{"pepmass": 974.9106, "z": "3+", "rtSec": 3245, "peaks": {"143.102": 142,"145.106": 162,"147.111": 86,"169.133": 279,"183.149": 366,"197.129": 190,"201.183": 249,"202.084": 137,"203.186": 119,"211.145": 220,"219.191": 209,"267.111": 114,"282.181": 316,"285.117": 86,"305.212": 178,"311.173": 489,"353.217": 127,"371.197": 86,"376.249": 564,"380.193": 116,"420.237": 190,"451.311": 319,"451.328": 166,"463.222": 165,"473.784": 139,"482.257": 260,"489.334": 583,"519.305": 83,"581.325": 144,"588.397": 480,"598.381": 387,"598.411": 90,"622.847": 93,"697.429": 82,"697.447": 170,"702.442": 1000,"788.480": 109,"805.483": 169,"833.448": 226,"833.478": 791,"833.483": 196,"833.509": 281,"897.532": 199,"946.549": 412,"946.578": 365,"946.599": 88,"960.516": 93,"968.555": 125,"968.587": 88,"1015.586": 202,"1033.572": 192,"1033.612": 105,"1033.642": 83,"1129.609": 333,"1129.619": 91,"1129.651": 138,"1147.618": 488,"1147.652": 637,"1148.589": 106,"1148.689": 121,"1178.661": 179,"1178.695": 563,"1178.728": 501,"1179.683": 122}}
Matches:
1) (itraq8)-ALVNMISNPVNSTVPIAAEVFK(itraq8), firm
Modified residues: an iTRAQ 8-plex tag on the N-terminus and an iTRAQ 8-plex tag on K22 | Mass error: +20.2 ppm | Order not shown by the fragments: P9-V14, P15-I16, A18-E19
Annotated peaks:
PIA internal: 282.181
whole tag: 305.212
NPV internal: 311.173
PIAA internal: 353.217
b1: 376.249
y1: 451.311
PIAAE internal: 482.257
b2: 489.334
PIAAEV internal: 581.325
b3: 588.397
y2: 598.381
y3: 697.447
b4: 702.442
a5: 805.483
b5: 833.483
y5: 897.532
b6: 946.578
y6: 968.587
b7-H2O: 1015.586
b7: 1033.612
b8-H2O: 1129.619
b8: 1147.652
y8: 1178.695

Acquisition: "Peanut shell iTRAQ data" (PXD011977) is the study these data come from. Taxon: Arachis hypogaea. Experimental condition: run type: fraction series; material: shell; extract: high-pH reversed-phase peptide fraction; itraq channels: mixed treatment conditions. The digesting enzyme was trypsin. Instrument used: TripleTOF 5600.